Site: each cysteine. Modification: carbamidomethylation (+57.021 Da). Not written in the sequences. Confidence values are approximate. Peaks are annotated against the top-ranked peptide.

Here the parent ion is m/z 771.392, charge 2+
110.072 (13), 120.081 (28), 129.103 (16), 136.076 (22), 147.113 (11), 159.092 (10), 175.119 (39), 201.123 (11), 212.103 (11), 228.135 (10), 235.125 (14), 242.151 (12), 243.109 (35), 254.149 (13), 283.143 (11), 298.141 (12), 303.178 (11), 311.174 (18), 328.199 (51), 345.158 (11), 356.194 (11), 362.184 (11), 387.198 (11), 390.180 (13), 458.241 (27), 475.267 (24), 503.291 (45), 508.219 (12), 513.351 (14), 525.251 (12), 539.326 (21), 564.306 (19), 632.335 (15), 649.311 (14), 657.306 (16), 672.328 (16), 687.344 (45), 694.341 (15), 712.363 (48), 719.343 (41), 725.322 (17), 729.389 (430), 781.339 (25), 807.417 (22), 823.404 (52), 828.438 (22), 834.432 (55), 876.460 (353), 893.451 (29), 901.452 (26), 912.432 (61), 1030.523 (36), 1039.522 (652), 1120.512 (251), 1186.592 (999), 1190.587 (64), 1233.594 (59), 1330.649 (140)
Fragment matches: 175.119 is y1 +R | 503.291 is y5 | 632.335 is y6 +E | 729.389 is y7 +P | 876.460 is y8 +F | 1039.522 is y9 +Y | 1186.592 is y10 +F | 243.109 is b4 | 356.194 is b5 +I | 328.199 is y3-NH3 | 712.363 is y7-NH3 | 242.151 is int. AGI | 298.141 is int. PEA | 120.081 is imm F | 136.076 is imm Y
Matches:
- GGAGIFYFPEASAVR | 99%
Modified residues: none | Formula: C72H104N18O20 | Share of listed intensity explained: 67% | Protein: Putative transmembrane protein (BN1205_073270, V4ZE19) | Location: 500-514 | Protein's organism: Toxoplasma gondii | Measured neutral mass: 1540.769 Da

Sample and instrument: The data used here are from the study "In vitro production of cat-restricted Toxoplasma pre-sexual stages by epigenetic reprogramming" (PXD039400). Species listed for the study: Homo sapiens and Toxoplasma gondii RH. Experimental condition: strain: RH AP2XII-1 mAID / AP2XI-2 mAID; material: infected human foreskin fibroblast cells; genotype: AP2XII-1 and AP2XI-2 conditional double knockdown (auxin-inducible degron); treatment: indole-3-acetic acid (AP2 depletion); time: 48 h; medium: DMEM with 10% fetal bovine serum. Digestion of the proteins employed trypsin. Acquisition was done on Q Exactive HF.